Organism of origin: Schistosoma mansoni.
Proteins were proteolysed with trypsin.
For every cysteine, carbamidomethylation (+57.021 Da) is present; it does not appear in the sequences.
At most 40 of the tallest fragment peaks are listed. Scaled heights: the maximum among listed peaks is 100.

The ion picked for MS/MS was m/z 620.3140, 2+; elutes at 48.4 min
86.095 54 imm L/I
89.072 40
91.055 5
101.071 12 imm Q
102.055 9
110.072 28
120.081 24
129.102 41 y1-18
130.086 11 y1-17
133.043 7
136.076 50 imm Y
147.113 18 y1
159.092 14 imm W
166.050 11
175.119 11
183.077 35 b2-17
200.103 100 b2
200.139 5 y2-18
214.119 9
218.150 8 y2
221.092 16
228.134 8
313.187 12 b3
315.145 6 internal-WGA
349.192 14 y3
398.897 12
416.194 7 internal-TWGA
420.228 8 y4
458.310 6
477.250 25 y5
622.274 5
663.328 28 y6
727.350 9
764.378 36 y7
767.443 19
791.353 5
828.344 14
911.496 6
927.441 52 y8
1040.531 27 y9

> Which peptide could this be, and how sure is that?
#1 AQIYTWGAMAK (confidence 99%)

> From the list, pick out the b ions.
b2 and b3.

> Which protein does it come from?
Eukaryotic translation initiation factor 5 (G4LVM9), residues 310 to 320; the same sequence is also encoded elsewhere (other genes: 1).

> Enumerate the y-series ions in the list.
y1, y2, y3, y4, y5, y6, y7, y8 and y9.